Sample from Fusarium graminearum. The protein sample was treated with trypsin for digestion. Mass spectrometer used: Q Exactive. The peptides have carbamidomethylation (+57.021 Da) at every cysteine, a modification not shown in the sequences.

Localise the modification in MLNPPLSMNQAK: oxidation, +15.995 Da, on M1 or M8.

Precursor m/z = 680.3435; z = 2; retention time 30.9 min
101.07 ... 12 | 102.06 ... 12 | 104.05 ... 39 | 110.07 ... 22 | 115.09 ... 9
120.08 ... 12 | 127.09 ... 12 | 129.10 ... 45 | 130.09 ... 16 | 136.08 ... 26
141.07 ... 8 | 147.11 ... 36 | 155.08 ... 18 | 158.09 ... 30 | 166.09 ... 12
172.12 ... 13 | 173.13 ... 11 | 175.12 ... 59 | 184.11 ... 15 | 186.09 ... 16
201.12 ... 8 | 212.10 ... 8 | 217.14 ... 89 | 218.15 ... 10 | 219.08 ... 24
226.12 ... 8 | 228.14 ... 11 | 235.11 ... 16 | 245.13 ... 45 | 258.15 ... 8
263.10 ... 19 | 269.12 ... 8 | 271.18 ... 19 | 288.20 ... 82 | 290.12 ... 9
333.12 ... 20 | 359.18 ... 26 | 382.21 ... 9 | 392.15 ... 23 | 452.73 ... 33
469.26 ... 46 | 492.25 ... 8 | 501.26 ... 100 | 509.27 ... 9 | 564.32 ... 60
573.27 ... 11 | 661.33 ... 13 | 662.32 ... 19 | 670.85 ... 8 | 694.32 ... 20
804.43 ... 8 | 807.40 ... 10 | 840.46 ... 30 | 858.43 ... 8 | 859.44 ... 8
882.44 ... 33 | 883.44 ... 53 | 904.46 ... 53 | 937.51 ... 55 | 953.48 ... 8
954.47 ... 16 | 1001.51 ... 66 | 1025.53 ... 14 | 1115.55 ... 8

Checked against y9^2+ at 501.26, y8 at 904.46 and y9 at 1001.51: M8 fits, no fit for M1. The answer is M8, corresponding to MLNPPLSM(ox)NQAK.

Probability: 0.99
Annotation: y1 at 147.11 | y2 at 218.15 | y6 at 694.32 | y7 at 807.40 | y8 at 904.46 | y8^2+ at 452.73 | y9 at 1001.51 | y9^2+ at 501.26 | y10 at 1115.55 | b2 at 245.13 | b3 at 359.18 | y1-18 at 129.10 | y1-17 at 130.09 | y2-17 at 201.12 | y8-64 at 840.46 | y9-64 at 937.51 | y9-64^2+ at 469.26 | y9-18^2+ at 492.25 | a2 at 217.14 | imm Q at 101.07 | imm M at 104.05